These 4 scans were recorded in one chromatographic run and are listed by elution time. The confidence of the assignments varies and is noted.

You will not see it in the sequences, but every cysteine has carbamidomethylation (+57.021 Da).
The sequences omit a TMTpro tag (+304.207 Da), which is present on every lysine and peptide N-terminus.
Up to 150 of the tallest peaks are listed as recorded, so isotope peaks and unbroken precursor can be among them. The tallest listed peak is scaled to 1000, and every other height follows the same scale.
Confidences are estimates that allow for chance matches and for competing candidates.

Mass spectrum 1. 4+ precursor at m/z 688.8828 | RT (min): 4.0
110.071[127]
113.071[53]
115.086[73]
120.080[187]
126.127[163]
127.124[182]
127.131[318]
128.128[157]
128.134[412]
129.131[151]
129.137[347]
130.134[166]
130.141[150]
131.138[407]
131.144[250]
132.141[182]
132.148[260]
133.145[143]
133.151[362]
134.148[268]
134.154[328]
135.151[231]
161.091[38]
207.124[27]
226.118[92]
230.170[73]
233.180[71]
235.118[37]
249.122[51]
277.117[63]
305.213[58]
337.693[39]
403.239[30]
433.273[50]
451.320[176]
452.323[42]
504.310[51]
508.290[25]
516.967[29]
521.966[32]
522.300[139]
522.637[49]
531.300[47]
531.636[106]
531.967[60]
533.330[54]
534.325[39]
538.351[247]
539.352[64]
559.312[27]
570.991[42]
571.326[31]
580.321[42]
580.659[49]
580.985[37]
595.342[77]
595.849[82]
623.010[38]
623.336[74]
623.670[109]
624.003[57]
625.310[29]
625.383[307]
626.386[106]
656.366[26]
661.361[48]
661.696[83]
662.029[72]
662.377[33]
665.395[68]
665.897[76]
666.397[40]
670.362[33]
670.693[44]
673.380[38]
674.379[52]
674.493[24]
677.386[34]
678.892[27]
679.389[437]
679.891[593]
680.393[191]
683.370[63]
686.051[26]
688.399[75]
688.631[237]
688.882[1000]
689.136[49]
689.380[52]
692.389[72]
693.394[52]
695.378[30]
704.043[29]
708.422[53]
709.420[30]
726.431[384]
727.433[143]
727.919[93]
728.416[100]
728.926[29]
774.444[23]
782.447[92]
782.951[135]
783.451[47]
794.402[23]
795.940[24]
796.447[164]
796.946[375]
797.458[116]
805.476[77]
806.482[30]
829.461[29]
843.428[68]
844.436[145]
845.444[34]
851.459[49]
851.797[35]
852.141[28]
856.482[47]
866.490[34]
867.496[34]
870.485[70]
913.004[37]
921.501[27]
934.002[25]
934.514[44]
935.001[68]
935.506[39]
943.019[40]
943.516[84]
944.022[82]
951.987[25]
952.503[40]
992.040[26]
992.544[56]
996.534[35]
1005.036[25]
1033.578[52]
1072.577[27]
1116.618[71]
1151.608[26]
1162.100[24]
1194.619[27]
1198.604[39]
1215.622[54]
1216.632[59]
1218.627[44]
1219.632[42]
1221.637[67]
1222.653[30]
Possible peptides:
  QASTLIDRPAPHFERTSSK selected as M+3 (strong, 90%)
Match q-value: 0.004
Annotation: H immonium = 110.071, F immonium = 120.080, reporter = 126.127, reporter = 127.124, reporter = 127.131, reporter = 128.128, reporter = 128.134, reporter = 129.131, reporter = 129.137, reporter = 130.134, reporter = 130.141, reporter = 131.138, reporter = 131.144, reporter = 132.141, reporter = 132.148, reporter = 133.145, reporter = 133.151, reporter = 134.148, reporter = 134.154, reporter = 135.151, whole tag = 305.213, b1 = 433.273, y1 = 451.320, y1+i = 452.323, b2 = 504.310, b12(3+) = 531.300, b12(3+)+i = 531.636, b12(3+)+2i = 531.967, y2 = 538.351, y2+i = 539.352, b13(3+) = 580.321, b13(3+)+i = 580.659, b8(2+) = 595.342, b8(2+)+i = 595.849, b14(3+) = 623.336, b14(3+)+i = 623.670, b14(3+)+2i = 624.003, y3 = 625.383, y3+i = 626.386, b4-H2O = 674.379, b10(2+) = 679.389, b10(2+)+i = 679.891, b10(2+)+2i = 680.393, b4 = 692.389, b4+i = 693.394, y4-H2O = 708.422, y4-H2O+i = 709.420, y4 = 726.431, y4+i = 727.433, b11(2+) = 727.919, b11(2+)+i = 728.416, b12(2+) = 796.447, b12(2+)+i = 796.946, b5 = 805.476, b5+i = 806.482, b7 = 1033.578

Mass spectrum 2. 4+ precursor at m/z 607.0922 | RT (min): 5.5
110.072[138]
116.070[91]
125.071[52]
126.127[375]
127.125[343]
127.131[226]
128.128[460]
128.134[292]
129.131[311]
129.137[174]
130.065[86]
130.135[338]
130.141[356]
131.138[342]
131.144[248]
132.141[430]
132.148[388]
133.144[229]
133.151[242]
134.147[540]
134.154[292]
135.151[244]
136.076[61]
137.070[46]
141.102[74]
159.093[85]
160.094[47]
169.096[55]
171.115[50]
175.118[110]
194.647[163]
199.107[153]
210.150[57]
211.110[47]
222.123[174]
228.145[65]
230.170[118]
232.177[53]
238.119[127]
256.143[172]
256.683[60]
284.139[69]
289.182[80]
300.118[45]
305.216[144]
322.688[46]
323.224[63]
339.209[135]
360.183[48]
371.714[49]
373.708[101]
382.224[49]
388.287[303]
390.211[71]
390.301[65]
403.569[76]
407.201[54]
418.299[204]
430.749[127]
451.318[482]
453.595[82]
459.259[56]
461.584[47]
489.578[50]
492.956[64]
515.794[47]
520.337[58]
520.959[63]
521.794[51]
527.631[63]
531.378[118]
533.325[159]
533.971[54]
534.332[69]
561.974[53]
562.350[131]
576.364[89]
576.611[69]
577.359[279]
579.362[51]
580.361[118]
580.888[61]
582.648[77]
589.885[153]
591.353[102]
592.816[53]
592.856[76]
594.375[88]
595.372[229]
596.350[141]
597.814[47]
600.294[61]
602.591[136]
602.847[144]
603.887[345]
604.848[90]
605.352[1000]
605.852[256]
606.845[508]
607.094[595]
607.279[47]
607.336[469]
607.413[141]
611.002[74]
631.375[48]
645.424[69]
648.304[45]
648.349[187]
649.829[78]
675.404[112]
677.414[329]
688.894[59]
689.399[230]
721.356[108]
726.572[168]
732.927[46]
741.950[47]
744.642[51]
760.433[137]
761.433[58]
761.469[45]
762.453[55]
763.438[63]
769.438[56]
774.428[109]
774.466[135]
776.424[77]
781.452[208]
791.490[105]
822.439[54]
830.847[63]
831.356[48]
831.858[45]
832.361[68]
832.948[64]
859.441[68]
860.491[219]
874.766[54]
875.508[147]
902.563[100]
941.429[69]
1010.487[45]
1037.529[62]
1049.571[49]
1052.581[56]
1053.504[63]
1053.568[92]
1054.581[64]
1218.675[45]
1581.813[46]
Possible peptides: unidentified

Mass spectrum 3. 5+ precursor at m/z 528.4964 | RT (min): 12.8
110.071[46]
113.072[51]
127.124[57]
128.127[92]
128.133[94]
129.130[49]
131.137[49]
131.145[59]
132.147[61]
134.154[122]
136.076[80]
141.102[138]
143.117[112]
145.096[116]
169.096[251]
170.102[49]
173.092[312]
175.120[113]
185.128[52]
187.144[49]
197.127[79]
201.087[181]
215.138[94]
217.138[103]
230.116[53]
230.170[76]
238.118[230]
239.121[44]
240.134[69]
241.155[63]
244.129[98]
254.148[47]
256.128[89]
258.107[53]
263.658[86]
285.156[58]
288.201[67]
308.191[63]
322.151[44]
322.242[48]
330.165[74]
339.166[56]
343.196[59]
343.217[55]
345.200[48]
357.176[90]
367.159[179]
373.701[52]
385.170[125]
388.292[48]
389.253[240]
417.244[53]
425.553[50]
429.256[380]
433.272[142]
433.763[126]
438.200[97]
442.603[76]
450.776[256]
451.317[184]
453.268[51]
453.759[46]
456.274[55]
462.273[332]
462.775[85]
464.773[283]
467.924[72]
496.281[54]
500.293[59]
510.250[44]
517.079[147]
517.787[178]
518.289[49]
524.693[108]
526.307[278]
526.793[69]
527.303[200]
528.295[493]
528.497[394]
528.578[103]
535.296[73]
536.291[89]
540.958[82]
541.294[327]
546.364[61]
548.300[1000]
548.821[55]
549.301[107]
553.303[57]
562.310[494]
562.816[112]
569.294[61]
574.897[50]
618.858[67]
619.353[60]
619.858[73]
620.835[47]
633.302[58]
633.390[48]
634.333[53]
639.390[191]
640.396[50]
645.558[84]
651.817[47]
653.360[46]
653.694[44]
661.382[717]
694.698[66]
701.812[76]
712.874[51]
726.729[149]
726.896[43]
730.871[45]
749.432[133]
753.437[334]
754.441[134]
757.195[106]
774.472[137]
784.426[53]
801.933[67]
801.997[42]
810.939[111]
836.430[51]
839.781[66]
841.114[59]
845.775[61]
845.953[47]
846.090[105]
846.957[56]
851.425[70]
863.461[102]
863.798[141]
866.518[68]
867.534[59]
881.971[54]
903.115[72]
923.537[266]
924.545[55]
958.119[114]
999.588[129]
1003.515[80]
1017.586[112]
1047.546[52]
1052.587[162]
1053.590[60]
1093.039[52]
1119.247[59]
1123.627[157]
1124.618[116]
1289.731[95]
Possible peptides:
  QDLLTAAPASEIAEGLNLHTIR selected as M+1 (very strong, 99%)
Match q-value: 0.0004
Annotation: H immonium = 110.071, reporter = 127.124, reporter = 128.127, reporter = 128.133, reporter = 129.130, reporter = 131.137, reporter = 131.145, reporter = 132.147, reporter = 134.154, internal AP-CO = 141.102, internal TA-CO = 145.096, internal AP = 169.096, internal TA = 173.092, y1 = 175.120, internal IA = 185.128, internal LT-CO = 187.144, internal LT-H2O = 197.127, internal AE = 201.087, internal LT = 215.138, internal PAS-H2O = 238.118, internal PAS-H2O+i = 239.121, internal AAP = 240.134, internal TAA = 244.129, internal PAS = 256.128, internal AEG = 258.107, y4(2+) = 263.658, internal GLN = 285.156, y2 = 288.201, internal SEI = 330.165, internal PASE = 385.170, y3 = 389.253, b1 = 433.272, y7(2+) = 433.763, y8-H2O(2+) = 453.268, y8-NH3(2+) = 453.759, y8(2+) = 462.273, y8(2+)+i = 462.775, y9-H2O(2+) = 517.787, y9-H2O(2+)+i = 518.289, p-H2O(5+) = 524.693, y4 = 526.307, y9(2+) = 526.793, p(5+) = 528.295, p(5+)+i = 528.497, y15(3+) = 540.958, y15(3+)+i = 541.294, b2 = 548.300, b2+i = 549.301, y10-H2O(2+) = 553.303, y10(2+) = 562.310, y10(2+)+i = 562.816, internal PASEIA = 569.294, y11(2+) = 618.858, a3 = 633.390, y5 = 639.390, y5+i = 640.396, b3 = 661.382, y13(2+) = 726.896, y6 = 753.437, y6+i = 754.441, b4 = 774.472, y15-H2O(2+) = 801.933, y15(2+) = 810.939, y7 = 866.518, y17(2+) = 881.971, y8 = 923.537, y8+i = 924.545, b7-H2O = 999.588, b7 = 1017.586, y9 = 1052.587, y9+i = 1053.590, y10 = 1123.627

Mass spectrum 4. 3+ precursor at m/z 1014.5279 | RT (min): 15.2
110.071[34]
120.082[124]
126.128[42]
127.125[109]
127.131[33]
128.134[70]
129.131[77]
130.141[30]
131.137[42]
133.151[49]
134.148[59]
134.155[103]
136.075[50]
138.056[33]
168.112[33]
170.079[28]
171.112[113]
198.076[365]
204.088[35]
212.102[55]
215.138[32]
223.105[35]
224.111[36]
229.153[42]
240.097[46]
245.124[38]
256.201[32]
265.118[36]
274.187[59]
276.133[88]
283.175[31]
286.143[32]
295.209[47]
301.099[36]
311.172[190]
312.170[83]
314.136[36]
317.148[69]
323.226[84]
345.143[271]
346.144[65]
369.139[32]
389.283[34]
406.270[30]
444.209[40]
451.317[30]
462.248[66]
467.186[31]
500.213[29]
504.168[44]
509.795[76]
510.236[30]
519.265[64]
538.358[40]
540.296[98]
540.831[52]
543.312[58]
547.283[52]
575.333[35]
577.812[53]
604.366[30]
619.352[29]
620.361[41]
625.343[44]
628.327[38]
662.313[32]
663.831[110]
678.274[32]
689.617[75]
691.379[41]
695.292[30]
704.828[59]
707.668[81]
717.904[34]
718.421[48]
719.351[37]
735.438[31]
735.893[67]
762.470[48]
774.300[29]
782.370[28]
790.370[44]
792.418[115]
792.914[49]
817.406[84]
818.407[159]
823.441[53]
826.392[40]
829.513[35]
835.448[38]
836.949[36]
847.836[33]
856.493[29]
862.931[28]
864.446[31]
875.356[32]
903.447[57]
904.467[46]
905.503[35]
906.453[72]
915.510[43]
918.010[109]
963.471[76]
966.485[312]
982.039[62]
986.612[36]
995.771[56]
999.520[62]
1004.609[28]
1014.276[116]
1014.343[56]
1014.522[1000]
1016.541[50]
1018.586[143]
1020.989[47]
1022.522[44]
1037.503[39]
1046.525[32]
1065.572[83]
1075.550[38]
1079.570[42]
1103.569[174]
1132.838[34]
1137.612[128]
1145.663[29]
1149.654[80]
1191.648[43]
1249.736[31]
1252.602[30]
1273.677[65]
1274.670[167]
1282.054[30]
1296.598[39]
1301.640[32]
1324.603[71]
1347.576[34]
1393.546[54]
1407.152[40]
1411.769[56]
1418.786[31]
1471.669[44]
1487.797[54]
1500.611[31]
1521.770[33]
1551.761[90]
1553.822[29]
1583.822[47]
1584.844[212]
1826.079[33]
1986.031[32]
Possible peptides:
  RN(deam)DFQLIGIQDGYLSLLQDSGEVR (weak, 45%)
  R(cit)NDFQLIGIQDGYLSLLQDSGEVR (weak, 40%)
Annotation, taking the likeliest candidate: F immonium = 120.082, reporter = 126.128, reporter = 127.125, reporter = 127.131, reporter = 128.134, reporter = 129.131, reporter = 130.141, reporter = 131.137, reporter = 133.151, reporter = 134.148, reporter = 134.155, Y immonium = 136.075, y2 = 274.187, b6(2+) = 540.296, y5 = 547.283, b8(2+) = 625.343, y6 = 662.313, b3 = 691.379, y7 = 790.370, b12-NH3(2+) = 823.441, y8 = 903.447, b13-H2O(2+) = 904.467, b5 = 966.485, y9-NH3 = 999.520, y9 = 1016.541, b6 = 1079.570, y10 = 1103.569, y14 = 1551.761

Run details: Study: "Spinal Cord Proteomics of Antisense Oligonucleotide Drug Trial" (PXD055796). The material is from Homo sapiens. Sample details: run type: fraction series; material: spinal cord tissue; extract: high-pH reversed-phase peptide fraction; fraction: 86. The peptides result from digestion with trypsin. Instrument used: Orbitrap Astral. Fragmentation used: HCD.